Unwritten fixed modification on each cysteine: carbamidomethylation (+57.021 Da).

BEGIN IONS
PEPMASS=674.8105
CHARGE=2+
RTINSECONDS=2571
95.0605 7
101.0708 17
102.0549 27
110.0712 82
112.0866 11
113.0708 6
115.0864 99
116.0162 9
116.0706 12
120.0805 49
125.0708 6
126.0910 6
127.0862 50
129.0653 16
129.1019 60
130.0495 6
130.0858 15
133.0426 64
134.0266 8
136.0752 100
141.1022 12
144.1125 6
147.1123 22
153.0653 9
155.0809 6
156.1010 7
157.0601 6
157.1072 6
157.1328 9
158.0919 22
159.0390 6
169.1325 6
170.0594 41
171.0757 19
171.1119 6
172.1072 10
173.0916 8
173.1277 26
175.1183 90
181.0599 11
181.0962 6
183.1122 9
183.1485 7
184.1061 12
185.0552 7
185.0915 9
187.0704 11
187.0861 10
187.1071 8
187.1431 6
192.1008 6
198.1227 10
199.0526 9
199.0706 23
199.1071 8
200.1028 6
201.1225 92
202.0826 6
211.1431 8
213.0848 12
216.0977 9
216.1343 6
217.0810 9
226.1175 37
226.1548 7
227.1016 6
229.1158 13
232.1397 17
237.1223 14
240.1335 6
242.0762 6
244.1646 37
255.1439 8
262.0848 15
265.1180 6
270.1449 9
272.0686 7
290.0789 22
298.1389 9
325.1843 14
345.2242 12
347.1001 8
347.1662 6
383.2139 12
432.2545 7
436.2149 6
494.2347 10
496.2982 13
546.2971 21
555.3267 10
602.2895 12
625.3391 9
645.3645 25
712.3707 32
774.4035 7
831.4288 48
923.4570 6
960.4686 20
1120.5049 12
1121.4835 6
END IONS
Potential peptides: {"DICEGQ(+0.98)VNSLGR": 0.99}
Molecular formula: C53H89N17O22S; Calculated monoisotopic mass: 1347.6089 Da; Intensity explained: 28%; Bonds covered: 10 of 11; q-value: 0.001; Measured neutral mass: 1347.606 Da
Assignments:
imm E	102.05
imm R-NH3	112.09
imm C(cam)	133.04
y(1)-H2O	157.11
y(1)-NH3	158.09
y(1)	175.12
a(2)	201.12
b(2)	229.12
y(2)	232.14
y(3)	345.22
int. CEG	347.10
y(4)	432.25
y(5)	546.30
y(6)	645.36
y(7)	774.40
y(8)	831.43
y(9)	960.47
y(10)	1120.50

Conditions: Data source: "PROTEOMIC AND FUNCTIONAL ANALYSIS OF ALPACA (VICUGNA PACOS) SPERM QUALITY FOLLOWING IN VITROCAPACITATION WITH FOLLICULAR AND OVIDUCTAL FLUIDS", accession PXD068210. In terms of species, the sample is from Vicugna pacos. Experimental condition: material: follicular fluid; time: preovulatory (7-9 mm follicles). The peptides come from proteins digested with trypsin. For these measurements the instrument was Q Exactive and fragmentation was done by HCD.